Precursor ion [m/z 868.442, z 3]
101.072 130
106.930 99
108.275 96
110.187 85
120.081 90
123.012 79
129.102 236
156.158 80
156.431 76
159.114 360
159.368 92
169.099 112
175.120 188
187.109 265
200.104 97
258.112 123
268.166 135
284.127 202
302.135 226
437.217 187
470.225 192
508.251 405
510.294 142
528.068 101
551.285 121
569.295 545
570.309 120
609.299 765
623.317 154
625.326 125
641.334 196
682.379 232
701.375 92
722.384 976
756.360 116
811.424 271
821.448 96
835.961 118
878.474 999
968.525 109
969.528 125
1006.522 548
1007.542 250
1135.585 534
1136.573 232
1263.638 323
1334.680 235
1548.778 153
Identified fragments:
ion	m/z
imm Q	101.07
imm F	120.08
a2	159.11
b2-H2O	169.10
y1	175.12
b2	187.11
int(AQ)	200.10
int(PAV)	268.17
b3-H2O	284.13
b3	302.14
y3	437.22
b5	470.23
y4	508.25
int(PAVLE)	510.29
b6-H2O	551.29
b6	569.30
y5	609.30
y11-H2O(2+)	623.32
int(PAVLEM)	641.33
b7	682.38
y6	722.38
b8	811.42
y7	821.45
y8	878.47
y9	1006.52
y10	1135.59
y11	1263.64
y12	1334.68
y14	1548.78
Possible peptides: {"SVDPAVLEMIDVAQEQGVITAFDR": "very high, 99%"}
Intensity explained: 79%
Bond coverage: 18 of 23
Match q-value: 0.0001
Protein match: Carbon monoxide dehydrogenase (SAMN02745219_00981, A0A1M6DNC7)
Measured neutral mass: 2602.304 Da

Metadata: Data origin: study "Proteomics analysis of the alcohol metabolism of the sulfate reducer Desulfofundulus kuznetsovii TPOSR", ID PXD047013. The sample was obtained from Desulfofundulus sp. TPOSR. The sample: strain: TPOSR (DSM 110707); genome: GCF_011393055.1; material: cells; treatment: lactate (20 mM) as electron donor; time: mid-exponential phase. Proteins were subjected to digestion with trypsin. MS instrument: Orbitrap Exploris 480 | fragmentation: HCD.